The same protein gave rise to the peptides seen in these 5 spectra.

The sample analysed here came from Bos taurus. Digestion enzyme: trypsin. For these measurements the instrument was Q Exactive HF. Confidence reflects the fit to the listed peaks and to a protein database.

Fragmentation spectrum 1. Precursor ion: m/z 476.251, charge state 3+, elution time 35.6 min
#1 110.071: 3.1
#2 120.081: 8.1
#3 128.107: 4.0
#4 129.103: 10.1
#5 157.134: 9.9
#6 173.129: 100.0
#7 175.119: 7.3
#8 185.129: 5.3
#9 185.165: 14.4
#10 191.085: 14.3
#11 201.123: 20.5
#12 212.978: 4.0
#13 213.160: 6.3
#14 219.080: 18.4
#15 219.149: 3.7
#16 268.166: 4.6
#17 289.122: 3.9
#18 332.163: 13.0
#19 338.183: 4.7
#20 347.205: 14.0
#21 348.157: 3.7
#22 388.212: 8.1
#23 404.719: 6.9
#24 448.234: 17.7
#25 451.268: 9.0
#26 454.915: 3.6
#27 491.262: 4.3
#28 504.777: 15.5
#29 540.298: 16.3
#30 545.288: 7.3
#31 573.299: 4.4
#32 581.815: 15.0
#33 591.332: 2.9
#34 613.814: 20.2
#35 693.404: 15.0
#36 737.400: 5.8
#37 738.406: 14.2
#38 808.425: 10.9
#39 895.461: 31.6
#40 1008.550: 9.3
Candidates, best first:
* SIM[Oxidation]ALSDGGKLYR - 0.99
Fragment annotation: {"157.13": "int(AL-CO)", "173.13": "a2", "175.12": "y1", "185.13": "int(AL)", "191.09": "int(M[Oxidation]A-CO)", "201.12": "b2", "219.08": "int(M[Oxidation]A)", "332.16": "int(IM[Oxidation]A)", "338.18": "y2", "347.21": "y6(2+)", "348.16": "b3", "404.72": "y7(2+)", "448.23": "y8(2+)", "451.27": "y3", "454.92": "precursor-CH4SO(3+)", "504.78": "y9(2+)", "540.30": "y10(2+)", "545.29": "b11(2+)", "581.82": "y11-CH4SO(2+)", "613.81": "y11(2+)", "693.40": "y6", "808.43": "y7", "895.46": "y8", "1008.55": "y9"}

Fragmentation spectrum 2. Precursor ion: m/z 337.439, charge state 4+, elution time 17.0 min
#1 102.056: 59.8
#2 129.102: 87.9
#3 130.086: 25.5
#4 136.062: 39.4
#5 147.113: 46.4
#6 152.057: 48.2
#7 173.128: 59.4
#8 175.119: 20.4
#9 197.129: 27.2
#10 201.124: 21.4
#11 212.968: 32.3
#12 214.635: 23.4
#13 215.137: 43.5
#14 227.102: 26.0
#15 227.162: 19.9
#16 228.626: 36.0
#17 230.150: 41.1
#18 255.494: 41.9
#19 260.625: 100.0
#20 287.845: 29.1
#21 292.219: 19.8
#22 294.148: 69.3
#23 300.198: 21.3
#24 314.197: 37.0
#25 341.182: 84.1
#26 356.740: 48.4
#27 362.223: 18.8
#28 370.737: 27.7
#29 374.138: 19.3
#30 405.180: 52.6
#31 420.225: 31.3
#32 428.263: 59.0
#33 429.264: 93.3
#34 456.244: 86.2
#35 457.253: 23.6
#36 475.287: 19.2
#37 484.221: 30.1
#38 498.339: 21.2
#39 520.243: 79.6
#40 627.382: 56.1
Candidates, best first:
* KKAGLELSPEM[Oxidation]K - 0.99
Fragment annotation: {"102.06": "imm. E", "129.10": "b2(2+)", "130.09": "y1-NH3", "147.11": "y1", "228.63": "y4-CH4SO(2+)", "230.15": "y2-CH4SO", "260.63": "y4(2+)", "294.15": "y2", "314.20": "b6(2+)", "362.22": "b7-NH3(2+)", "370.74": "b7(2+)", "374.14": "int(PEM[Oxidation])", "405.18": "y3-H2O", "456.24": "y4-CH4SO", "498.34": "b5", "520.24": "y4", "627.38": "b6"}

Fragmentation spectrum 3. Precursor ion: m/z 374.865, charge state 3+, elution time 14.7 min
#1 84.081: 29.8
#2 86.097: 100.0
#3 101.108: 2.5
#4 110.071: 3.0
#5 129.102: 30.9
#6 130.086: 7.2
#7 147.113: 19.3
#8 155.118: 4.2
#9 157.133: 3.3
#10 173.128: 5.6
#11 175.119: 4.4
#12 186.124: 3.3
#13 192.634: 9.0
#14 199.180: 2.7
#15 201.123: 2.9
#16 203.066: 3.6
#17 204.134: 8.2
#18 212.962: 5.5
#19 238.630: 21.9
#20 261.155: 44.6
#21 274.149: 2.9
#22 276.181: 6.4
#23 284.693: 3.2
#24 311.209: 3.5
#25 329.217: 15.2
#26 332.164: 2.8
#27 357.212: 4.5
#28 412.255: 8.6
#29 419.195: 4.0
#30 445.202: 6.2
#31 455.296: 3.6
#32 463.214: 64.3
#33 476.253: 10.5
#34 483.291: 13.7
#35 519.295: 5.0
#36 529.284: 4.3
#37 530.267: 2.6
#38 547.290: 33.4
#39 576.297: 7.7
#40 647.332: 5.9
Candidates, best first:
* KSIM[Oxidation]ALSDGGK - 0.99
Fragment annotation: {"84.08": "imm. K-NH3", "86.10": "imm. L/I", "101.11": "a1", "129.10": "y1-H2O", "130.09": "y1-NH3", "147.11": "y1", "173.13": "int(SI-CO)", "186.12": "y2-H2O", "201.12": "int(SI)", "203.07": "int(SD)", "204.13": "y2", "238.63": "b4(2+)", "261.16": "y3", "274.15": "b5(2+)", "311.21": "b3-H2O", "329.22": "b3", "332.16": "y10(3+)", "412.26": "b4-CH4SO", "419.20": "int(SIM[Oxidation]A)", "445.20": "y5-H2O", "463.21": "y5", "476.25": "b4", "483.29": "b5-CH4SO", "519.30": "a5", "529.28": "b5-H2O", "530.27": "b5-NH3", "547.29": "b5", "576.30": "y6", "647.33": "y7"}

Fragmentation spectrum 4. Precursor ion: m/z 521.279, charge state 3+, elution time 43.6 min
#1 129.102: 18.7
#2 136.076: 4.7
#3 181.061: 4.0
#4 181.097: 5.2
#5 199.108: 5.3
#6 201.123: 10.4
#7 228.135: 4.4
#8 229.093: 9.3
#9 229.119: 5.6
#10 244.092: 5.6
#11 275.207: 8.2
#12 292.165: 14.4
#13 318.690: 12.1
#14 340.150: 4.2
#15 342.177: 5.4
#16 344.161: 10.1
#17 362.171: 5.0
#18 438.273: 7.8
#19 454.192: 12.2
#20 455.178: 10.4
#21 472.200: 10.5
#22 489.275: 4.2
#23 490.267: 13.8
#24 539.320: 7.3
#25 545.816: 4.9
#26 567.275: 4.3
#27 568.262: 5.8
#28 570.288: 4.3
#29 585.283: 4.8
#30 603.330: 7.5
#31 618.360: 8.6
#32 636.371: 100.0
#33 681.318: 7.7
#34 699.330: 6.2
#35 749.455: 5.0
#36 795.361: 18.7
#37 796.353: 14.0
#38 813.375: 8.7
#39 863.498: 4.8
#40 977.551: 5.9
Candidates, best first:
* QDLDINNIPTYKK - 0.99
Fragment annotation: {"129.10": "y1-H2O", "136.08": "imm. Y", "181.10": "int(PT-H2O)", "199.11": "int(PT)", "201.12": "int(DL-CO)", "228.14": "int(IN)", "229.09": "int(NN)", "229.12": "int(DL)", "244.09": "b2", "275.21": "y2", "292.17": "int(YK)", "318.69": "y5(2+)", "340.15": "b3-NH3", "342.18": "int(INN)", "344.16": "int(PTY-H2O)", "362.17": "int(PTY)", "438.27": "y3", "454.19": "b4-H2O", "455.18": "b4-NH3", "472.20": "b4", "489.28": "y8(2+)", "490.27": "int(PTYK)", "539.32": "y4", "545.82": "y9(2+)", "567.28": "b5-H2O", "568.26": "b5-NH3", "585.28": "b5", "603.33": "y10(2+)", "618.36": "y5-H2O", "636.37": "y5", "681.32": "b6-H2O", "699.33": "b6", "749.46": "y6", "795.36": "b7-H2O", "796.35": "b7-NH3", "813.38": "b7", "863.50": "y7"}

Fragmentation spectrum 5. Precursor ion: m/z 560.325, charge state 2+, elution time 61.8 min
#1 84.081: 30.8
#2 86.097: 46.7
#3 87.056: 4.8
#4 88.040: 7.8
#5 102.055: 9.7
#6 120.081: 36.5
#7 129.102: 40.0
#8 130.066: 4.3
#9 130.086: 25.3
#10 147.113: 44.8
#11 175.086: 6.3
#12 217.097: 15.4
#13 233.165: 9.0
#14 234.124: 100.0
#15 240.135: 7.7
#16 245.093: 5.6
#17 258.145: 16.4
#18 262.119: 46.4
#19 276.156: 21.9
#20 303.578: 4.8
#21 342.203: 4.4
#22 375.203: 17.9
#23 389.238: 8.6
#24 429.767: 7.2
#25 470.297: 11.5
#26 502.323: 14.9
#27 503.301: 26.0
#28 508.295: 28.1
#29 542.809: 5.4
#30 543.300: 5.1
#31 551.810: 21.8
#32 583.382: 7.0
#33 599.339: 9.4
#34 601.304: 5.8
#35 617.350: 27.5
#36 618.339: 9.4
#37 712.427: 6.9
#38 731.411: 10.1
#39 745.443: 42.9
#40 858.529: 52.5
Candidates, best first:
* NFLKDLLEK - 0.99
Fragment annotation: {"84.08": "imm. K-NH3", "86.10": "imm. L/I", "87.06": "a1", "88.04": "imm. D", "102.06": "imm. E", "120.08": "imm. F", "129.10": "y1-H2O", "130.09": "y1-NH3", "147.11": "y1", "234.12": "a2", "245.09": "b2-NH3", "258.15": "y2-H2O", "262.12": "b2", "276.16": "y2", "342.20": "int(DLL)", "375.20": "b3", "389.24": "y3", "429.77": "y7(2+)", "470.30": "int(LKDL)", "502.32": "y4", "503.30": "b4", "551.81": "precursor-NH3(2+)", "599.34": "y5-H2O", "601.30": "b5-NH3", "617.35": "y5", "731.41": "b6", "745.44": "y6", "858.53": "y7"}

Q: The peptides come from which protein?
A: Calbindin (CALB1, P04467).

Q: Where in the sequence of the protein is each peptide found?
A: KKAGLELSPEMK (48-59), NFLKDLLEK (125-133), QDLDINNIPTYKK (224-236), KSIMALSDGGK (236-246), SIMALSDGGKLYR (237-249).

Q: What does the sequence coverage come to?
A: The coverage comes to 47 of 261 residues, or 18%.